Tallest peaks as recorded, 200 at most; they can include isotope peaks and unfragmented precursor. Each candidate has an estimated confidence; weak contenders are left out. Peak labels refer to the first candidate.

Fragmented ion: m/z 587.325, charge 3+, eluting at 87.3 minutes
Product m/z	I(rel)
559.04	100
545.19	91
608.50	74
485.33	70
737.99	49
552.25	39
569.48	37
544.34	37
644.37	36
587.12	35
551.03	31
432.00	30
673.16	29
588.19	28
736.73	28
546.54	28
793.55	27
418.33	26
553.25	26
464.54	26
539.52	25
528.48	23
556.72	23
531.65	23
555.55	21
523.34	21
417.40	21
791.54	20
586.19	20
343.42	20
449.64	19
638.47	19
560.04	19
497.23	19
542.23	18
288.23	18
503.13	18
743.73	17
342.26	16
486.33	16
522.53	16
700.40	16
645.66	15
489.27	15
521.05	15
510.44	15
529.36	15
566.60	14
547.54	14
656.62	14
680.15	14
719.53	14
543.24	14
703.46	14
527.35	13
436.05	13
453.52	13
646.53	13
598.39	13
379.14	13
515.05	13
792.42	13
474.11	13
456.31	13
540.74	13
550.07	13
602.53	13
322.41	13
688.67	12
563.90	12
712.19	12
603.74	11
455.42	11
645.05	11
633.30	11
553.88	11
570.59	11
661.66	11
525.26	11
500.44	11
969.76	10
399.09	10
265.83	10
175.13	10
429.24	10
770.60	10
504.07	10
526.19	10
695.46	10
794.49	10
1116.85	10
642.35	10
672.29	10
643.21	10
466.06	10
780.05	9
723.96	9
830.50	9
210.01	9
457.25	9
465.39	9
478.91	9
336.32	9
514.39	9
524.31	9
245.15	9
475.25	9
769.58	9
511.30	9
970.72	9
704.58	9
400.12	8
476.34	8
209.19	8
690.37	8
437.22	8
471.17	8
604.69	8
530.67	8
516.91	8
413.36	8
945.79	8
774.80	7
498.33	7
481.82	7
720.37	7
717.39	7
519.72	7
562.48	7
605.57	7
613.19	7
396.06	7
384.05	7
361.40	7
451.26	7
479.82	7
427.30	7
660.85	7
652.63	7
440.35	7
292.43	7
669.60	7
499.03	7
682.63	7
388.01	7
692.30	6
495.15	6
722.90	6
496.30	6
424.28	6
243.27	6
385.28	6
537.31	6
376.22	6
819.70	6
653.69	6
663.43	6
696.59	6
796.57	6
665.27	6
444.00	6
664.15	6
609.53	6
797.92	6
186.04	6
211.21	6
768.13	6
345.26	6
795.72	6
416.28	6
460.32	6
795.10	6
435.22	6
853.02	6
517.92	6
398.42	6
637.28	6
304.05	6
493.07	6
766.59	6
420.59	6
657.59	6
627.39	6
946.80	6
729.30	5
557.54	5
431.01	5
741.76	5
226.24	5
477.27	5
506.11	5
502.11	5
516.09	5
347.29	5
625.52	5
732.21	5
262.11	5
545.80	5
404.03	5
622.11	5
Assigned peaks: y1 at 175.13; y2 at 288.23; y3 at 417.40; y7++ at 432.00; b8++ at 485.33; y4 at 545.19; b9++ at 559.04; b10++ at 608.50; y5 at 644.37; b6 at 769.58; y6 at 791.54; y6 M+1 at 792.42; b13++ or y13-H2O++ at 793.55
Proposed peptide: (cam)-VKEEIIEAFVQELR
Probability correct: 0.65
Alternative assignments: VK(cam)EEIIEAFVQELR 0.10; VKEE(cam)IIEAFVQELR 0.05; VKE(cam)EIIEAFVQELR 0.05
The doubt is over which residue is modified.
Organism: Homo sapiens; Measured neutral mass: 1758.953 Da

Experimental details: Organism of origin: Homo sapiens. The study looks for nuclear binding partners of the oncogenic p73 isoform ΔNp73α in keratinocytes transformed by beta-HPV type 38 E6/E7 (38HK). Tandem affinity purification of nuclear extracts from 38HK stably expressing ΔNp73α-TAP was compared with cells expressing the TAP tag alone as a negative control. Conditions of this sample: strain: 38HK (HPV38 E6/E7-transformed keratinocytes); material: nuclear protein extract; extract: tandem affinity purification (IgG then calmodulin). Digestion of the proteins employed trypsin. Acquisition: CID on LTQ Orbitrap Elite. MS2 resolution: low (0.5 m/z tolerance).